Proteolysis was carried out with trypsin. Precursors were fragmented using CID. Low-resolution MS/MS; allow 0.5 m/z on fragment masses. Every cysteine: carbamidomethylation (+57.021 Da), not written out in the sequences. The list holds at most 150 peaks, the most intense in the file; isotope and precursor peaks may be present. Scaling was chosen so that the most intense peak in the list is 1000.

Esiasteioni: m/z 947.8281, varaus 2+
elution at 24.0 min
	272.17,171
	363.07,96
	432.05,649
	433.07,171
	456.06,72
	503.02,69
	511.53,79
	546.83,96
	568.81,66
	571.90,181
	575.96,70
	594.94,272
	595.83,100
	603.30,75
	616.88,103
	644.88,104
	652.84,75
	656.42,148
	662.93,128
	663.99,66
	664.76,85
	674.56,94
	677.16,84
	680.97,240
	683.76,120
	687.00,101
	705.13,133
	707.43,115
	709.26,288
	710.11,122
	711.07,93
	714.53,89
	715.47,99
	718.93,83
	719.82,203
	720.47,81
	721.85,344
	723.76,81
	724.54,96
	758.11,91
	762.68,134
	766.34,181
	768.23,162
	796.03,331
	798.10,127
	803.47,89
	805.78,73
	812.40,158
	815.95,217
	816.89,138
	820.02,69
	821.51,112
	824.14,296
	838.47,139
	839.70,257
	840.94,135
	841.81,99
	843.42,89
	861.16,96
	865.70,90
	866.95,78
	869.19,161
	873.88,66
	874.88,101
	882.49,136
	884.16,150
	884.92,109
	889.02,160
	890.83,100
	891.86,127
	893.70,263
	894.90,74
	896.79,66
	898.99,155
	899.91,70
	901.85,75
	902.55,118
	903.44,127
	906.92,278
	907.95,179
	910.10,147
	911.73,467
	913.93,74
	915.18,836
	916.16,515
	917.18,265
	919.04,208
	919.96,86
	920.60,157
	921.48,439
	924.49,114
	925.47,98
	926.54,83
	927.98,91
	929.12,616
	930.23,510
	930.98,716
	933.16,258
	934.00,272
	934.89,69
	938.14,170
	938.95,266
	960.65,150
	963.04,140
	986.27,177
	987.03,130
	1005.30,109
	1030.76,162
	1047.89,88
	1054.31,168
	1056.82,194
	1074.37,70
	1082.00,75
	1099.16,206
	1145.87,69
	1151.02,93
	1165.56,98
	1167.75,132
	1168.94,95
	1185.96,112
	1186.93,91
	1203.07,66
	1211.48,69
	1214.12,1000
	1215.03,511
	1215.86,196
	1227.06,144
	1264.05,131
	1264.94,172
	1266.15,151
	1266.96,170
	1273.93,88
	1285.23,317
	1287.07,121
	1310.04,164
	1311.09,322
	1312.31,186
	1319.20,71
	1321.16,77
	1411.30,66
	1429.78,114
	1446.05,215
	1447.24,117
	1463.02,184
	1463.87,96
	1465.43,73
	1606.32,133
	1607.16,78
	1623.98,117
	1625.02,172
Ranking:
  SCDSCAN(+0.98)NM(+15.99)ENYCPR (high, 95%)
Formula: C70H107N23O31S4; Calculated monoisotopic mass: 1893.6386 Da; Mass error: +1.6 ppm; Cleavages seen: 8 of 14; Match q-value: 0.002
Peak annotations: 363.07: b3, 432.05: y3, 433.07: y3 isotope, 594.94: y4, 595.83: y4 isotope, 652.84: a6, 662.93: b6-H2O, 663.99: b6-H2O isotope, 680.97: b6, 709.26: y5, 710.11: y5 isotope, 796.03: b7, 820.02: y6-H2O, 910.10: b8, 1099.16: y8, 1214.12: y9, 1215.03: y9 isotope, 1285.23: y10, 1606.32: b13-NH3, 1607.16: b13-NH3 isotope